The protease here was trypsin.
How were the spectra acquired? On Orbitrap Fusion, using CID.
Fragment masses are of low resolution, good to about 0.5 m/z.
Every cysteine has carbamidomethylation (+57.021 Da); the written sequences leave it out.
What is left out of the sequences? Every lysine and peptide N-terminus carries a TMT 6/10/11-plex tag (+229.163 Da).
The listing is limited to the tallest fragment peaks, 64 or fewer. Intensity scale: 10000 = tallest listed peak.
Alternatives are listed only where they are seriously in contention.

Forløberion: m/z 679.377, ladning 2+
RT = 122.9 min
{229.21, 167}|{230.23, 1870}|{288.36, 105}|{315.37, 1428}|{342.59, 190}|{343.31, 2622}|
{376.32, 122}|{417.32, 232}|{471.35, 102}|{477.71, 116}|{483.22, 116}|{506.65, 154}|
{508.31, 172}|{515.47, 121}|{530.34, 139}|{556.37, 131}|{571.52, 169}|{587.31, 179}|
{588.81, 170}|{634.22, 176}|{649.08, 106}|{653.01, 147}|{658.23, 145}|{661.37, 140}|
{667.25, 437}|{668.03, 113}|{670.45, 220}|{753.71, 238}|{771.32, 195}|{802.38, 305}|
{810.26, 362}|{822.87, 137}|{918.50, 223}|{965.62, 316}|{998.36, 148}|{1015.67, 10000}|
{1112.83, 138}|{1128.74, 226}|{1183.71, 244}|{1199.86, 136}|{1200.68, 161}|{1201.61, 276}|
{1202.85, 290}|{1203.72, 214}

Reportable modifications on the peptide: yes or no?
Nope.

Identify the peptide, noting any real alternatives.
- IPFSQYFAR: very strong, 99%

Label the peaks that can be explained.
315.37 (a1) | 343.31 (b1) | 667.25 (y5-17) | 670.45 (precursor-18^2) | 802.38 (b5) | 918.50 (y7) | 965.62 (b6) | 1015.67 (y8) | 1183.71 (b8)

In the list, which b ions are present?
b1, b5, b6 and b8.

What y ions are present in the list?
y7 and y8.

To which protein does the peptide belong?
Mitogen-activated protein kinase (PAPYR_4431, A0ABQ8UNS7), residues 266 to 274.

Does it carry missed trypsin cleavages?
No, none.